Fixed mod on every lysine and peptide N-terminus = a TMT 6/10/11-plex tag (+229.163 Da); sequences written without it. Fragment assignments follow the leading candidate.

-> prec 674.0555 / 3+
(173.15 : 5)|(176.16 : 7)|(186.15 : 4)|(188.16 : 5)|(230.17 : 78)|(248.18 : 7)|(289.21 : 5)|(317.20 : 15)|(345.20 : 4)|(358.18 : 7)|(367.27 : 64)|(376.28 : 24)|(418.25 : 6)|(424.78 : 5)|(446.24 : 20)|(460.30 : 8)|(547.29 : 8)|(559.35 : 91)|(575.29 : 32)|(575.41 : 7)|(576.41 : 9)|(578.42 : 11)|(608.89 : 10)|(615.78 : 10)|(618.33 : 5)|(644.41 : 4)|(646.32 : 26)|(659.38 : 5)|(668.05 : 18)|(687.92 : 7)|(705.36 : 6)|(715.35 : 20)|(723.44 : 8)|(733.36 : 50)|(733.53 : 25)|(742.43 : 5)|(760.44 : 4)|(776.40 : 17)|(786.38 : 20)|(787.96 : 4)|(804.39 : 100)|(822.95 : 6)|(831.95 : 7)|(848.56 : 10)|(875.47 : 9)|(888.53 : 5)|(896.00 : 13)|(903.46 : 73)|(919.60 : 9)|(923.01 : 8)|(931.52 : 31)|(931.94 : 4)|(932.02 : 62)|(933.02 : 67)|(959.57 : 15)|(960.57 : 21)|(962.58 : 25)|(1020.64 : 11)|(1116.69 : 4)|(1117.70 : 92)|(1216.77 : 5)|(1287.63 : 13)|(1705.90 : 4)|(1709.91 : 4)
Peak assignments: 376.28 [y1 +K], 733.53 [y2 +K], 367.27 [y2^2], 848.56 [y3 +D], 424.78 [y3^2], 919.60 [y4 +A], 460.30 [y4^2], 1020.64 [y5 +T], 1117.70 [y6 +P], 559.35 [y6^2], 1216.77 [y7 +V], 608.89 [y7^2], 644.41 [y8^2 +A], 687.92 [y9^2 +S], 723.44 [y10^2 +A], 787.96 [y11^2 +E], 317.20 [b1 +S], 446.24 [b2 +E], 575.29 [b3 +E], 646.32 [b4 +A], 733.36 [b5 +S], 804.39 [b6 +A], 903.46 [b7 +V], 1287.63 [b11], 822.95 [b12^2 +K], 715.35 [b5-H2O], 786.38 [b6-H2O], 289.21 [a1], 418.25 [a2], 547.29 [a3], 618.33 [a4], 705.36 [a5], 776.40 [a6], 875.47 [a7], 668.05 [parent-H2O^3], 742.43 [internal-PTADK], 230.17 [intact tag]
Proposed sequence: SEEASAVPTADKK (very high)
Chemical formula: C79[13C]12H153N18[15N]3O29 | Calculated monoisotopic mass: 2019.1457 Da | Error: -0.5 ppm | Explained intensity: 72% | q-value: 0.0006 | Protein's organism: Drosophila melanogaster

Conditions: Taxonomy: Drosophila melanogaster. Protease: trypsin. Precursors were fragmented using HCD; instrument: Orbitrap Fusion.